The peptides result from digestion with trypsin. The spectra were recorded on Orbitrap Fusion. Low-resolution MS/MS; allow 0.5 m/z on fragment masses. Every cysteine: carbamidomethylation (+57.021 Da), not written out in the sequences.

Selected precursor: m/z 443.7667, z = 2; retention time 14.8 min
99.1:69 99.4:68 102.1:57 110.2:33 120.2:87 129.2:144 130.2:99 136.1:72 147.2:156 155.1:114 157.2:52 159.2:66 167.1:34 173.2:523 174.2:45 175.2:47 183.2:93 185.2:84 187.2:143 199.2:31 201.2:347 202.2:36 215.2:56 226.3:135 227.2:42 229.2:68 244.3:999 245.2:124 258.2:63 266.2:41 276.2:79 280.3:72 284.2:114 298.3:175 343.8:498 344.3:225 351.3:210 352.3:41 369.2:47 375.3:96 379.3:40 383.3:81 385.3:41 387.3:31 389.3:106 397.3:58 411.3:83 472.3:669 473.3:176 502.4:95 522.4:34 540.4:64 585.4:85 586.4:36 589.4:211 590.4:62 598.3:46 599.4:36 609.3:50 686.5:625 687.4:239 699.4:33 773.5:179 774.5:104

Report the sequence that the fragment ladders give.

Taking the precursor at m/z 443.7667 with its charge of 2+, we get a neutral mass of 885.519 Da.

y series (read from the C-terminus; start 19.018, water plus a proton):
y1 147.2: +128.2 = K/Q
y2 276.2: +129.0 = E
y3 389.3: +113.1 = L/I
y4 502.4: +113.1 = L/I
y5 589.4: +87.0 = S
y6 686.5: +97.1 = P
y7 773.5: +87.0 = S
Intact peptide (MH+) less the final y ion: 113.0 = L/I

The b series is read from the N-terminus and starts from a proton (1.007):
b2 201.2: +200.2 = a gap that could be A + E, or L/I + S, or T + V
b3 298.3: +97.1 = P
b4 385.3: +87.0 = S

ISPSLIEK is the matched peptide, and its calculated mass is 885.517 Da. The masses do not tell L from I or K from Q, so that choice is not read from the ladders.

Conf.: high
Marked peaks: 147.2 (y1), 276.2 (y2), 389.3 (y3), 502.4 (y4), 589.4 (y5), 686.5 (y6), 343.8 (y6²⁺), 773.5 (y7), 387.3 (y7²⁺), 201.2 (b2), 298.3 (b3), 385.3 (b4), 129.2 (y1-H2O), 258.2 (y2-H2O), 183.2 (b2-H2O), 280.3 (b3-H2O), 173.2 (a2), 590.4 (y5+i), 687.4 (y6+i), 774.5 (y7+i)